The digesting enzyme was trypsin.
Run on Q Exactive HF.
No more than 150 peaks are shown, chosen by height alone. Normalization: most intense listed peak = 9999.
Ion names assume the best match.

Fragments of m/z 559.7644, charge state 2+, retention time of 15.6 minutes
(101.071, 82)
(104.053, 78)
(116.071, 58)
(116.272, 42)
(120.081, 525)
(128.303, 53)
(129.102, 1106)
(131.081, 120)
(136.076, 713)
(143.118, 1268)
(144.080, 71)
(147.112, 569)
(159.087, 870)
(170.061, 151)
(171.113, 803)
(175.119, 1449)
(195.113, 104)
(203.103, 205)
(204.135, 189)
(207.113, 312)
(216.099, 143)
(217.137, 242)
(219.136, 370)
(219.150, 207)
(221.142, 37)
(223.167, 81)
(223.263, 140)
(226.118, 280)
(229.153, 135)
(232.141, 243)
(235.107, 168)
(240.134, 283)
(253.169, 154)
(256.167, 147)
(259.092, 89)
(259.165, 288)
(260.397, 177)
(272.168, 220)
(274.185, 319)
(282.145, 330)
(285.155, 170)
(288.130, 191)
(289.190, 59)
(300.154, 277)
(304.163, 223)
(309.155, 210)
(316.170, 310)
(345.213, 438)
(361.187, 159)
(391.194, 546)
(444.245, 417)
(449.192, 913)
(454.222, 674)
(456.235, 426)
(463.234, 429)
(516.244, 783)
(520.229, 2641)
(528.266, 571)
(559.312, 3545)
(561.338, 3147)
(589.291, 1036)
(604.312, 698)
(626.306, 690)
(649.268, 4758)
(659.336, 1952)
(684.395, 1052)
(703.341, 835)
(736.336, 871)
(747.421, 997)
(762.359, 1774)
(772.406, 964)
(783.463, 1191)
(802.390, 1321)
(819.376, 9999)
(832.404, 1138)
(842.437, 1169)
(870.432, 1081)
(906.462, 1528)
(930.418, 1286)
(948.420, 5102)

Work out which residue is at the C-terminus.
R = arginine.

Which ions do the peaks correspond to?
y1 +R at 175.119, y3 +NC(+57.02) at 449.192, y4 +A at 520.229, y5 +E at 649.268, y6 +L at 762.359, y7 +G at 819.376, y8 +E at 948.420, b2 +GL at 171.113, b3 +E at 300.154, y8-H2O at 930.418, b3-H2O at 282.145, a2 at 143.118

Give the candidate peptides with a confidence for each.
- GLEGLEANC(+57.02)R, probability 0.99

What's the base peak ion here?
m/z 819.376 is labelled y7, which refers to the last 7 residues (GLEANCR), charge 1+.

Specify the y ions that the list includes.
y1, y3, y4, y5, y6, y7 and y8.

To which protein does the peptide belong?
fructose-bisphosphate aldolase (CHLRE_02g093450v5, A8I9H5), residues 116 to 125.